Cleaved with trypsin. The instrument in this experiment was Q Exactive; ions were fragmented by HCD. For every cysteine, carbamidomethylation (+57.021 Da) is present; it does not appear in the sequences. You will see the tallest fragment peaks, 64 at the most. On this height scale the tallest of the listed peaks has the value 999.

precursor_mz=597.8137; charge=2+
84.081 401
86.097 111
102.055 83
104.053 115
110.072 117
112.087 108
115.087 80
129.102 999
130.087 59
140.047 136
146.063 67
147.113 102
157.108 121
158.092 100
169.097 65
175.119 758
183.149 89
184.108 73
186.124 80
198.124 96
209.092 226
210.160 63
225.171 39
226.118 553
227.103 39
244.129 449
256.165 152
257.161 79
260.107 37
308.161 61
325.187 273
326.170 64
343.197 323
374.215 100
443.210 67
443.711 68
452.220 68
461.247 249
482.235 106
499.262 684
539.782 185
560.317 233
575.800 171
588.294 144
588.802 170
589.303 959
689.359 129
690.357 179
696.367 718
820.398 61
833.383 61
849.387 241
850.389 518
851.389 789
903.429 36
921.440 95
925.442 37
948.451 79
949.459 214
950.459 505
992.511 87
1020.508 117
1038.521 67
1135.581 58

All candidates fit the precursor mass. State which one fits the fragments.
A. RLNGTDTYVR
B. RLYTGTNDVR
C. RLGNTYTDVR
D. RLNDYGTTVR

D fits best. Matches (b and y ions) = 5 for A, 5 for B, 5 for C and 8 for D.

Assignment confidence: very strong
Fragment annotation: y1 (175.119) | y6 (696.367) | y8 (925.442) | y9 (1038.521) | b4 (499.262) | b7 (820.398) | b8 (921.440) | b9 (1020.508) | y1-H2O (157.108) | y1-NH3 (158.092) | y2-NH3 (257.161) | b4-NH3 (482.235) | b8-H2O (903.429) | b8-H2O²⁺ (452.220) | a9 (992.511) | p-H2O²⁺ (588.802) | p-NH3²⁺ (589.303) | imm(L/I) (86.097) | imm(R-NH3) (112.087)